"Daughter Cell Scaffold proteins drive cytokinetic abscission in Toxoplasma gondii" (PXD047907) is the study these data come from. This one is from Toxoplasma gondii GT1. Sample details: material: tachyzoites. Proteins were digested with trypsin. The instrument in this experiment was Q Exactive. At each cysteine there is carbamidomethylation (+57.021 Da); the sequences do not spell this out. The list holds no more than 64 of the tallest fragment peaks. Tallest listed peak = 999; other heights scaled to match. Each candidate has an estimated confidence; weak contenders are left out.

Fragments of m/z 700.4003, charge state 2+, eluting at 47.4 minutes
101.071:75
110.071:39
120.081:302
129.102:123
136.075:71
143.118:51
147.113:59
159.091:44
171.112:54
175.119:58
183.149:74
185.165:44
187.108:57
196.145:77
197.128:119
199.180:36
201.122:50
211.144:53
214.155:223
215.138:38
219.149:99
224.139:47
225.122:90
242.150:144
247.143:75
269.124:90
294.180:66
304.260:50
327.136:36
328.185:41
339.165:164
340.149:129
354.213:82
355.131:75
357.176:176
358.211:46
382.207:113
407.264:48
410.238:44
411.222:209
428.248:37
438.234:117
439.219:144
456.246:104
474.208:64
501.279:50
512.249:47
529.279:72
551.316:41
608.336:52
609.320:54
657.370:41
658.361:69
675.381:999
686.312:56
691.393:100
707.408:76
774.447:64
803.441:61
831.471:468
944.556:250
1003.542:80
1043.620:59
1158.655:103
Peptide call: QLDVIGVPGNLFK
Est. probability: 99%
Other possibilities: n/a
Elemental formula: C65H106N16O18
Precursor error: -0.8 ppm
Organism: Toxoplasma gondii
Stretches of unproven order: Q1-L2, P8-N10
Interpreted peaks:
a1: 101.07
Imm-F: 120.08
y1-H2O: 129.10
internal IG-CO: 143.12
y1: 147.11
internal IG: 171.11
internal VP: 197.13
a2: 214.16
b2-H2O: 224.14
b2-NH3: 225.12
b2: 242.15
internal PGN: 269.12
y2: 294.18
internal LDV: 328.19
b3-H2O: 339.17
b3-NH3: 340.15
b3: 357.18
internal PGNL: 382.21
y3: 407.26
a4: 428.25
b4-H2O: 438.23
b4-NH3: 439.22
b4: 456.25
internal PGNLF: 529.28
b5-H2O: 551.32
b6-H2O: 608.34
b6-NH3: 609.32
y6-NH3: 658.36
y6: 675.38
precursor-H2O^2: 691.39
b7-H2O: 707.41
y7: 774.45
y8: 831.47
y9: 944.56
y10: 1043.62
y11: 1158.66